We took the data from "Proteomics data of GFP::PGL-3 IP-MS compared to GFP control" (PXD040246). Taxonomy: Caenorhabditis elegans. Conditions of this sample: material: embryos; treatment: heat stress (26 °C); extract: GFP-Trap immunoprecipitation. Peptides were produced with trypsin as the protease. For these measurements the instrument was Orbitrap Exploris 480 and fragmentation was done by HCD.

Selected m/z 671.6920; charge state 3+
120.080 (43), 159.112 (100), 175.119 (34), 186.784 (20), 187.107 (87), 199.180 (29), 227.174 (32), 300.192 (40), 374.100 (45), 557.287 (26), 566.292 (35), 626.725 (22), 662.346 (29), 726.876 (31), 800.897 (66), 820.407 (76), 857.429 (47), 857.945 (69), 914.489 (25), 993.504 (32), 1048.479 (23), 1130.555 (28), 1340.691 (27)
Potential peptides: {"SVILMEPLHTNQFQSLR": 0.90}
Modified residues: none | Formula: C89H145N25O26S | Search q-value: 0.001
Peak identities:
  175.119 y1
  993.504 y8
  1130.555 y9
  1340.691 y11
  800.897 y13++
  857.429 y14++
  187.107 b2
  300.192 b3
  662.346 y11-NH3++
  726.876 y12-NH3++
  159.112 a2
  199.180 internal-IL-CO
  227.174 internal-IL
  120.080 imm(F)